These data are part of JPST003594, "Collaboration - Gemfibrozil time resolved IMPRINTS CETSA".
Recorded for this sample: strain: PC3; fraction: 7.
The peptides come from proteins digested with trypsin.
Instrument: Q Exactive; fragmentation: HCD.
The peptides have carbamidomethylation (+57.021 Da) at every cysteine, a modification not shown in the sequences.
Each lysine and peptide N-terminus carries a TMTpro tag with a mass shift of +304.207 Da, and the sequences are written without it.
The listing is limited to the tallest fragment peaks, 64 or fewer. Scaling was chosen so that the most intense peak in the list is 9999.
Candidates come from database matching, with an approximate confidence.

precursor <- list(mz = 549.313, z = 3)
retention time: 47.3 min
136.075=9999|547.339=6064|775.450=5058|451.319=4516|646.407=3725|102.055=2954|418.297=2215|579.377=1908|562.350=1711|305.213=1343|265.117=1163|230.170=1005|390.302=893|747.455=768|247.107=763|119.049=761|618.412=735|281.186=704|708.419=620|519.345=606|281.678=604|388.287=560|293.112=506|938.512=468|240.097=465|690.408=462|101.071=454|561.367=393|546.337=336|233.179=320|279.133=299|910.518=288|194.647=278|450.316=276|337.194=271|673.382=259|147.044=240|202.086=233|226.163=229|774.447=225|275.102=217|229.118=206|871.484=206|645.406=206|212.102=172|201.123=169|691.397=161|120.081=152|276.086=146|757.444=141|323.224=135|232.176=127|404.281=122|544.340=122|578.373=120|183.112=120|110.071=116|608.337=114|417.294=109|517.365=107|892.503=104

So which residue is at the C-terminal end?
Lysine, K.

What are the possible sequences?
- LEVEYEQK - 99%

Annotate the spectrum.
m/z 101.071: imm. Q
m/z 102.055: imm. E
m/z 136.075: imm. Y
m/z 201.123: int(EV-CO)
m/z 226.163: y1^2
m/z 229.118: int(EV)
m/z 265.117: int(EY-CO)
m/z 275.102: int(EY-H2O)
m/z 281.678: y2-NH3^2
m/z 293.112: int(EY)
m/z 305.213: tag ion
m/z 390.302: a1
m/z 418.297: b1
m/z 451.319: y1
m/z 519.345: a2
m/z 547.339: b2
m/z 561.367: y2-H2O
m/z 562.350: y2-NH3
m/z 579.377: y2
m/z 618.412: a3
m/z 646.407: b3
m/z 690.408: y3-H2O
m/z 691.397: y3-NH3
m/z 708.419: y3
m/z 747.455: a4
m/z 757.444: b4-H2O
m/z 775.450: b4
m/z 871.484: y4
m/z 910.518: a5
m/z 938.512: b5